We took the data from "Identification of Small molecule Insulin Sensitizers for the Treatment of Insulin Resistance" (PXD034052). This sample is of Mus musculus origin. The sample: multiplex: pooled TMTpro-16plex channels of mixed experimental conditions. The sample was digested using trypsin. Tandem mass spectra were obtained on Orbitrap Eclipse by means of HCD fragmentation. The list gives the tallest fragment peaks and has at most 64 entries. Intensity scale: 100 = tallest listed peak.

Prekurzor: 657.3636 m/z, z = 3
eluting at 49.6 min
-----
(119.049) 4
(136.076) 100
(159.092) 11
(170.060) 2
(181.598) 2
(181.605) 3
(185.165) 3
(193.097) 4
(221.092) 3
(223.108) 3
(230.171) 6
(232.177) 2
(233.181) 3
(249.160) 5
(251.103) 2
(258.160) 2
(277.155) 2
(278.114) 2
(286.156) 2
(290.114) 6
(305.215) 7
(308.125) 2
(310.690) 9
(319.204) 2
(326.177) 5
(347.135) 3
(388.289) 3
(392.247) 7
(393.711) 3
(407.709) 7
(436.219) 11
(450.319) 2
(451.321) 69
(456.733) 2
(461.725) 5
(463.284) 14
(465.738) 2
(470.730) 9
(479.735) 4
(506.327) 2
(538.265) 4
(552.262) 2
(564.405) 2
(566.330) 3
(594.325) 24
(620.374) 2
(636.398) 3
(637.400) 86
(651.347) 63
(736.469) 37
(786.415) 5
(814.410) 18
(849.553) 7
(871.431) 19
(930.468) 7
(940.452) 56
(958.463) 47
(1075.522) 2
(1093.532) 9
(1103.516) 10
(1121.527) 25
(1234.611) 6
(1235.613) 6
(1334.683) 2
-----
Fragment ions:
Imm-Y 136.076
Imm-W 159.092
int SY-CO 223.108
int YL-CO 249.160
int SY 251.103
int VW-CO 258.160
int YL 277.155
int VW 286.156
int GSY-H2O 290.114
whole tag 305.215
int GSY 308.125
y2-NH3^2 310.690
y2^2 319.204
y1 451.321
y2-NH3 620.374
y2 637.400
y3 736.469
a4 786.415
b4 814.410
y4 849.553
b5 871.431
a6 930.468
b6-H2O 940.452
b6 958.463
a7 1093.532
b7-H2O 1103.516
b7 1121.527
b8 1234.611
b8 13C 1235.613
Sequence: [+304.2071]-C[+57.0215]SYVGSYLVWK[+304.2071] (confidence 65%) / [+304.2071]-C[+57.0215]SYVGSLYVWK[+304.2071] (confidence 5%) / other (confidence 30%)
Two adjacent residues could be the other way round.
Precursor neutral mass: 1969.069 Da